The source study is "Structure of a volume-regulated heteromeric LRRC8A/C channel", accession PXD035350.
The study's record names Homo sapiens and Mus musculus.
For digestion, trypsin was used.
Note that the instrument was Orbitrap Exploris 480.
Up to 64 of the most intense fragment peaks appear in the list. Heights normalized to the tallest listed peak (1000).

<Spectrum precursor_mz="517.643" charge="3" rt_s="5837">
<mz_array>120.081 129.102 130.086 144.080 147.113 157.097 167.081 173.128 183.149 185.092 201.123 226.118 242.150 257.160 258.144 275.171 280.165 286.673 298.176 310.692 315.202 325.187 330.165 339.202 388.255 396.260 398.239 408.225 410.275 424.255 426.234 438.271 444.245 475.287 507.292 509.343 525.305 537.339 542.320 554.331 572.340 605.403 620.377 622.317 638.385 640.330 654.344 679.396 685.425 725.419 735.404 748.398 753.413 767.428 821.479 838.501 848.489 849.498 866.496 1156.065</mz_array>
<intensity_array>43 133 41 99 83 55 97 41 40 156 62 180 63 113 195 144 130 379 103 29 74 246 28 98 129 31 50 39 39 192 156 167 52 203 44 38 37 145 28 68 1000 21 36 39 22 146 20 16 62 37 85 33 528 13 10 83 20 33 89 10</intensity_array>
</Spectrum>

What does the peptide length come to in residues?
14 amino acid residues.

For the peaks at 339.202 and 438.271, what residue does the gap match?
The two peaks differ by 99.069; this matches valine (V), residue mass 99.068.

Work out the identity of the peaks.
| m/z | ion |
|---|---|
| 129.102 | y1-H2O |
| 130.086 | y1-NH3 |
| 147.113 | y1 |
| 157.097 | int(PS-CO) |
| 167.081 | int(PS-H2O) |
| 173.128 | int(VT-CO) |
| 183.149 | a2 |
| 185.092 | int(PS) |
| 201.123 | int(VT) |
| 226.118 | int(PQ) |
| 242.150 | int(LQ) |
| 257.160 | y2-H2O |
| 258.144 | y2-NH3 |
| 275.171 | y2 |
| 280.165 | int(LPS-H2O) |
| 286.673 | y5 2+ |
| 298.176 | int(LPS) |
| 325.187 | int(PQV) |
| 330.165 | int(TDL) |
| 339.202 | b3 |
| 388.255 | y3 |
| 410.275 | a4 |
| 424.255 | int(PQVV) |
| 426.234 | int(PSLQ) |
| 438.271 | b4 |
| 475.287 | y4 |
| 509.343 | a5 |
| 525.305 | int(PQVVT) |
| 537.339 | b5 |
| 554.331 | y5-H2O |
| 572.340 | y5 |
| 620.377 | b6-H2O |
| 638.385 | b6 |
| 640.330 | int(PQVVTD) |
| 685.425 | y6 |
| 725.419 | a7 |
| 735.404 | b7-H2O |
| 753.413 | b7 |
| 838.501 | a8 |
| 848.489 | b8-H2O |
| 866.496 | b8 |

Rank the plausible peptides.
IPQVVTDLLPSLQK
Match probability: 98%

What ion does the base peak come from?
The ion y5 gives the peak at m/z 572.340; it corresponds to the last 5 residues (PSLQK), charge 1+.